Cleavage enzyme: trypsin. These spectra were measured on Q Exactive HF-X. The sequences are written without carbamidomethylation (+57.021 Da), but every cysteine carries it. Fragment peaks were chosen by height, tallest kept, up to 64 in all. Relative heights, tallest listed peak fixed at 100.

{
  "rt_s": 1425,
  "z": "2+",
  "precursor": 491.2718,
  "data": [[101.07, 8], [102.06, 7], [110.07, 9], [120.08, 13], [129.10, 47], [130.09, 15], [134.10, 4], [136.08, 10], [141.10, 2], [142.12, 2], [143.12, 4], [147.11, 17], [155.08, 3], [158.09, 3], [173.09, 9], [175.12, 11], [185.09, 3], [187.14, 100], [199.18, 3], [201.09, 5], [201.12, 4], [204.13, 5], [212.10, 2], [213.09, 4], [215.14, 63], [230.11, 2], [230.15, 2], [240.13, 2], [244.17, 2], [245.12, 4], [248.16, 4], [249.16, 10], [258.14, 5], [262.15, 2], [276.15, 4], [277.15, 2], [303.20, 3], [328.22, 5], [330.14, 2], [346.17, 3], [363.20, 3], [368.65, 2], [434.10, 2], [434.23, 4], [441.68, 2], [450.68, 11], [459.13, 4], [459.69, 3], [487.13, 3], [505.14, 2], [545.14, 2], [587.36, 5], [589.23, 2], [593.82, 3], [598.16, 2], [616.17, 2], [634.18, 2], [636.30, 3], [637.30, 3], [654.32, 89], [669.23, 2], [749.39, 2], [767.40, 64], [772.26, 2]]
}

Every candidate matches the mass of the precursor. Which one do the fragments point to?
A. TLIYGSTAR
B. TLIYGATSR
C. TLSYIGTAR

Final answer: B, TLIYGATSR. The number of matched b and y ions is 6 for A, 8 for B and 3 for C.

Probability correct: 0.99
Interpreted peaks: 136.08 Y immonium, 155.08 int AT-H2O, 158.09 y1-NH3, 173.09 int AT, 175.12 y1, 187.14 a2, 212.10 int GAT-H2O, 215.14 b2, 230.11 int GAT, 245.12 y2-NH3, 249.16 int IY-CO, 262.15 y2, 277.15 int IY, 328.22 b3, 346.17 y3-NH3, 363.20 y3, 434.23 y4, 636.30 y6-H2O, 637.30 y6-NH3, 654.32 y6, 749.39 y7-H2O, 767.40 y7